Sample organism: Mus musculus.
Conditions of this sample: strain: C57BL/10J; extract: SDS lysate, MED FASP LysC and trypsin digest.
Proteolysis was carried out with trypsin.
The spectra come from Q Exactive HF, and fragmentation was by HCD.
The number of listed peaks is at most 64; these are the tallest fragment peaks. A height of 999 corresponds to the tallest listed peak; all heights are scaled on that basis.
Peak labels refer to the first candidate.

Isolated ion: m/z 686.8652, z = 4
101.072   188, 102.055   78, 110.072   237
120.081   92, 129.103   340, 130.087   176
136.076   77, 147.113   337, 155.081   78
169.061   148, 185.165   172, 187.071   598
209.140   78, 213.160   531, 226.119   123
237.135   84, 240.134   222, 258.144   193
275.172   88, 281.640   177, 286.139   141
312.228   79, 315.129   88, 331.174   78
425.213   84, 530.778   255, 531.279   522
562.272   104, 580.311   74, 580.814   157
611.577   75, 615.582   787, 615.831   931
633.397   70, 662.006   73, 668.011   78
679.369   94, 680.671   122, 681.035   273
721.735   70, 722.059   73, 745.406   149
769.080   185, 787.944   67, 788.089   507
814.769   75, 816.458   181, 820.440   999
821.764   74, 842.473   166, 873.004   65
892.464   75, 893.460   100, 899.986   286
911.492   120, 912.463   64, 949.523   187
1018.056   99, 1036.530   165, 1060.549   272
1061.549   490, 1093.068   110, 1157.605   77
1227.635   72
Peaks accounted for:
147.113 y1
275.172 y2
842.473 y15++
899.986 y16++
949.523 y17++
1018.056 y18++
745.406 y21+++
769.080 y22+++
788.089 y23+++
820.440 y24+++
615.582 y24++++
187.071 b2
286.139 b3
129.103 y1-H2O
130.087 y1-NH3
169.061 b2-H2O
102.055 a1
258.144 a3
226.119 PGA internal
315.129 AEN internal
425.213 PGAAGA internal
101.072 immonium Q
110.072 immonium H
615.831 y24++++ isotope
Proposed peptide: EGVPGAAGAHVDGELLRLQAENTALQK
How sure: very strong, 99%
Alternative assignments: none found
Mods: none
Formula: C117H194N36O40
Error: +2.3 ppm
Bond coverage: 11 of 26
Protein: GRIP1-associated protein 1 (Gripap1, Q8VD04)
Organism: Mus musculus
Observed mass: 2743.432 Da
Residues whose order the peaks leave open: E1-G2, A7-A9, G13-L25